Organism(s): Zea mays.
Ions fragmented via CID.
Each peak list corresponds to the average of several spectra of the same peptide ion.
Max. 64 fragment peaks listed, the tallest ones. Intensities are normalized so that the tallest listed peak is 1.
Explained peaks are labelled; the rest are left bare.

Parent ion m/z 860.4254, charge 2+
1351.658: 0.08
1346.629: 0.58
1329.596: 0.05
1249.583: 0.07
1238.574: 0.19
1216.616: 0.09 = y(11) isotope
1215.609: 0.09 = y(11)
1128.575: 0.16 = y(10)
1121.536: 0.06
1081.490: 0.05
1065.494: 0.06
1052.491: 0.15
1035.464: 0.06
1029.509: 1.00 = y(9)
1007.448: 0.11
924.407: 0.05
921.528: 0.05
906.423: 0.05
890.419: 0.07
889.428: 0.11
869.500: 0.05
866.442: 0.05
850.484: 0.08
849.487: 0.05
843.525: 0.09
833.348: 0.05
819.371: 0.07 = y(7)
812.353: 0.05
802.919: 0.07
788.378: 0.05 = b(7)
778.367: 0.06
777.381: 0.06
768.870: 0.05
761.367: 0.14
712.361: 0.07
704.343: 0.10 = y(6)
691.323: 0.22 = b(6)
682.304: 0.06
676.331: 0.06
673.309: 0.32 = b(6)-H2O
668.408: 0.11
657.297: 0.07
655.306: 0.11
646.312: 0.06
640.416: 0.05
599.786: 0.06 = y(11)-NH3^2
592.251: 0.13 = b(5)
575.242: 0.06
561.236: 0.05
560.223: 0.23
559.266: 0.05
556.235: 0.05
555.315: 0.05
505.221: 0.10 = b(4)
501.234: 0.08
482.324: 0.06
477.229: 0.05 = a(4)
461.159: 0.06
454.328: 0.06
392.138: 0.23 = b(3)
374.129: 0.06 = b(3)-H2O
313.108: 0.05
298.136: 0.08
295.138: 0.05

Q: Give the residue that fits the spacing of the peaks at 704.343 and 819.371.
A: The residue matching the gap of 115.028 is aspartate (D), residue mass 115.027.

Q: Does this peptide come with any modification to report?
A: No reportable modification.

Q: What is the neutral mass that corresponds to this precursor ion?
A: The calculation (m/z − 1.00728) × 2 returns 1718.836 Da.

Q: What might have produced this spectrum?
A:
1. EFDLSVPLDTDEIAR | 99%

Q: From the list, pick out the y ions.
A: y6, y7, y9, y10 and y11.